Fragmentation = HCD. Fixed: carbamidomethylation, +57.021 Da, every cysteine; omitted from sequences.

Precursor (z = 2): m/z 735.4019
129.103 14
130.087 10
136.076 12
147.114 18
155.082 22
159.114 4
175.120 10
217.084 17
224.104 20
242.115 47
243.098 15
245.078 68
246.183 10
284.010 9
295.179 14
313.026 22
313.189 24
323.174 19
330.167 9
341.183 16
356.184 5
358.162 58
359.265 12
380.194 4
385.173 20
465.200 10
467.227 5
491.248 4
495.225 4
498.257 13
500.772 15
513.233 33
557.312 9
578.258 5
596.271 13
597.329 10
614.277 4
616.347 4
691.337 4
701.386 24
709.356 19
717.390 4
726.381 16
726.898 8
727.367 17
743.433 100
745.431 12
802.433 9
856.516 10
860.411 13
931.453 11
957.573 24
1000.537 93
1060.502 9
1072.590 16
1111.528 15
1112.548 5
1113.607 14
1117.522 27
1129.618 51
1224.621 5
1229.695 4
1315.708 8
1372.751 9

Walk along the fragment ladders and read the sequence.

Taking the precursor at m/z 735.4019 with its charge of 2+, we get a neutral mass of 1468.789 Da.

y ions read from the C-terminal end; the starting point is water plus a proton (19.018):
y1 147.114: +128.096 = K
y2 246.183: +99.069 = V
y3 359.265: +113.082 = L/I
y? 743.433: +384.168 = unidentified residues
y? 856.516: +113.083 = L/I
y? 957.573: +101.057 = T
y? 1072.590: +115.017 = D
y? 1129.618: +57.028 = G
y? 1315.708: +186.090 = tentatively W, or S + V, order unknown
The gap from the last y ion to the whole peptide (MH+) is 154.09, which corresponds to tentatively G + P, order unknown

b series read N-terminus first; origin at a proton (1.007):
b2 155.082: +154.075 = tentatively G + P, order unknown
b3 242.115: +87.033 = S
b4 341.183: +99.068 = V
b6 513.233: +172.050 = tentatively D + G, order unknown
b7 614.277: +101.044 = T
b8 727.367: +113.090 = L/I
b? 1111.528: +384.161 = unidentified residues
b? 1224.621: +113.093 = L/I
What remains between the final b ion and the whole peptide (MH+, less water)? 227.16 = tentatively K + V, order unknown

These singly charged ions give only part of the sequence: {154.075}SVGDTL{384.161}LVK. L stands for leucine or isoleucine, which have the same mass.

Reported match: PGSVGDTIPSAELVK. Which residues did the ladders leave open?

154.075 = PG (calculated 154.074)
384.161 = PSAE (calculated 384.164)
The whole peptide comes to 1468.777 Da, against 1468.789 measured.

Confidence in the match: confident
Matched peaks: 129.103 -> y1-H2O | 130.087 -> y1-NH3 | 147.114 -> y1 | 155.082 -> b2 | 217.084 -> DT internal | 224.104 -> b3-H2O | 242.115 -> b3 | 246.183 -> y2 | 313.189 -> a4 | 323.174 -> b4-H2O | 330.167 -> DTI internal | 341.183 -> b4 | 359.265 -> y3 | 380.194 -> b5-H2O | 385.173 -> PSAE internal | 495.225 -> b6-H2O | 498.257 -> PSAEL internal | 513.233 -> b6 | 596.271 -> b7-H2O | 597.329 -> PSAELV internal | 614.277 -> b7 | 709.356 -> b8-H2O | 727.367 -> b8 | 743.433 -> y7 | 856.516 -> y8 | 957.573 -> y9 | 1072.590 -> y10 | 1111.528 -> b12 | 1129.618 -> y11 | 1224.621 -> b13 | 1315.708 -> y13 | 1372.751 -> y14